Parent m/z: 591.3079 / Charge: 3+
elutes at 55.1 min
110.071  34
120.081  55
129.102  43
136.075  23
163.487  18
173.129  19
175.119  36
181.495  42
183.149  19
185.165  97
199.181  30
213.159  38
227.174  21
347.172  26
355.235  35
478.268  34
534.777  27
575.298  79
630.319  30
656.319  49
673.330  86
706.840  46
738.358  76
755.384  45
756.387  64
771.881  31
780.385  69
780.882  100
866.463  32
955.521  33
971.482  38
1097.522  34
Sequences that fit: {"VLFTTNTEKYPTAMR": "very strong, 99%"}
Mods: none | Monoisotopic mass: 1770.8975 Da | Error: +2.5 ppm | From protein: diacylglycerol kinase (ATP) (TGME49_259830, A0A125YS22) | Residues: 469-483 | Species: Toxoplasma gondii | Measured neutral mass: 1770.902 Da | Residues whose order the peaks leave open: V1-L2, T5-E8, P11-M14
Ions assigned:
120.081: imm. F
136.075: imm. Y
175.119: y(1)+
185.165: a(2)+
213.159: b(2)+
575.298: y(5)+
656.319: y(11)++
706.840: y(12)++
738.358: y(6)+
771.881: y(13)-NH3++
780.385: y(13)++
780.882: y(13)++ M+1
866.463: y(7)+

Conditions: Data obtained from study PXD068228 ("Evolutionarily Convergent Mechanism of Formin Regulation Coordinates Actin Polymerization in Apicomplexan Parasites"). Organism: Toxoplasma gondii ME49. The sample: strain: ME49; extract: in-gel tryptic digest. Enzyme used for proteolysis: trypsin. Which instrument? Orbitrap Eclipse.